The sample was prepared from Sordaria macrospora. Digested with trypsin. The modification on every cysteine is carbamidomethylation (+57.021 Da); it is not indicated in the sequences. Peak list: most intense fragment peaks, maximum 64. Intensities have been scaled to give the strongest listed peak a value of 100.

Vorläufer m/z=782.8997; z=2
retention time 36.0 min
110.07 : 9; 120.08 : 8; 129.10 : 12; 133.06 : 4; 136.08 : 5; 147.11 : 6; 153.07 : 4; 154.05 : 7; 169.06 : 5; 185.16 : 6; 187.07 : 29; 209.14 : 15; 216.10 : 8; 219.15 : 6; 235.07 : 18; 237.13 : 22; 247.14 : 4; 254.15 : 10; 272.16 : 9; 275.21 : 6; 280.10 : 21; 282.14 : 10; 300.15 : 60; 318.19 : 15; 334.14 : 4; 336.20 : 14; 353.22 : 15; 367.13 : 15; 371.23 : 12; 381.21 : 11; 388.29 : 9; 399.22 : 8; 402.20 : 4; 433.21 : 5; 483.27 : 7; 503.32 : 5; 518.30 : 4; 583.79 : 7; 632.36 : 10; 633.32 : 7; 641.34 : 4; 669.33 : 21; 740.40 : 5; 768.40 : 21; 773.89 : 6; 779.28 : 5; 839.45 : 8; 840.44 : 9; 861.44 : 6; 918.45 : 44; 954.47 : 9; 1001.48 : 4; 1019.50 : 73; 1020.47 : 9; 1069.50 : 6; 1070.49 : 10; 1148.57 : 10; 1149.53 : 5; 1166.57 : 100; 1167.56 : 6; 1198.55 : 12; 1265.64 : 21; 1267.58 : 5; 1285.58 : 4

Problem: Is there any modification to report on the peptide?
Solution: No modifications to list.

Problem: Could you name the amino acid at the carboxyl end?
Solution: Lysine, i.e. K.

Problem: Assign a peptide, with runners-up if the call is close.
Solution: EGLVFTGNDEDLKK (0.99)

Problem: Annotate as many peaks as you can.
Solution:
ion	m/z
F immonium	120.08
y(1)-H2O	129.10
y(1)	147.11
b(2)-H2O	169.06
b(2)	187.07
int VF-CO	219.15
int VF	247.14
a(3)	272.16
y(2)	275.21
b(3)-H2O	282.14
b(3)	300.15
a(4)	371.23
b(4)-H2O	381.21
y(3)	388.29
b(4)	399.22
y(4)	503.32
y(10)++	583.79
y(5)	632.36
y(11)++	633.32
precursor-H2O++	773.89
y(7)	861.44
y(8)	918.45
y(9)	1019.50
y(10)-H2O	1148.57
y(10)	1166.57
y(11)	1265.64

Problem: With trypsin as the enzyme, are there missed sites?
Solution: 1 (after K13).